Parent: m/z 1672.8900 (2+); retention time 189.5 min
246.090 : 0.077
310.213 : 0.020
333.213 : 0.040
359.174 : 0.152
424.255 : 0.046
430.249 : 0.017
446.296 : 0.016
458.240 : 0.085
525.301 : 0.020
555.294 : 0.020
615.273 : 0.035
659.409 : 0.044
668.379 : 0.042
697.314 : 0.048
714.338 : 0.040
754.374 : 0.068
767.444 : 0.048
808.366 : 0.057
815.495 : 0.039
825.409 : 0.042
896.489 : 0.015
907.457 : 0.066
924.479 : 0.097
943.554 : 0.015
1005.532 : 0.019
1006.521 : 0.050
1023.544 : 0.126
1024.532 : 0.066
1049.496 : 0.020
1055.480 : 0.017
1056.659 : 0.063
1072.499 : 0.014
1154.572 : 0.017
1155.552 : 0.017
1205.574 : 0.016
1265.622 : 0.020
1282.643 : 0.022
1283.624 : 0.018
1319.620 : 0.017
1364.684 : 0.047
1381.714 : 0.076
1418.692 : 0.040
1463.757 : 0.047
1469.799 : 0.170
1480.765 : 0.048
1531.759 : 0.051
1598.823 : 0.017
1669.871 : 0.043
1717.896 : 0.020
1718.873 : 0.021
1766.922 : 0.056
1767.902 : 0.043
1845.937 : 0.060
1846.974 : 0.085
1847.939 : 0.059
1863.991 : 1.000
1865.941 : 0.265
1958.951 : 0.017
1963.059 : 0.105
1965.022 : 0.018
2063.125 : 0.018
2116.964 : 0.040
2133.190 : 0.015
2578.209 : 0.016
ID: MNIVPIVNTNDAVVPPAEPNSDLQGVNVISVK isolated at M+1 - fairly confident
Mods: none; Share of listed intensity explained: 60%; From protein: Delta-1-pyrroline-5-carboxylate synthase (ALDH18A1, P54886); Residues: 213-244; Precursor neutral mass: 3343.765 Da (M+1 peak)
Assigned peaks: 246.090 -> b2, 310.213 -> IVP internal, 333.213 -> y3, 359.174 -> b3, 424.255 -> NIVP internal, 430.249 -> a4, 446.296 -> y4, 458.240 -> b4, 525.301 -> PIVNT internal, 555.294 -> b5, 659.409 -> y6, 668.379 -> b6, 767.444 -> b7, 815.495 -> y8, 943.554 -> y9, 1265.622 -> b12-NH3, 1282.643 -> b12, 1364.684 -> b13-NH3, 1381.714 -> b13, 1463.757 -> b14-NH3, 1469.799 -> y14, 1480.765 -> b14, 1598.823 -> y15, 1669.871 -> y16, 1766.922 -> y17, 1846.974 -> y18-NH3, 1863.991 -> y18, 1963.059 -> y19

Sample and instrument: The sample analysed here came from Homo sapiens. The sample: strain: OVISE; material: cultured cells; genotype: ARID1A mutant with tet-inducible wild-type ARID1A; treatment: vehicle (DMSO); time: 96 h; medium: RPMI 1640 with 10% fetal calf serum. Digestion of the proteins employed trypsin. Fragmentation technique: HCD.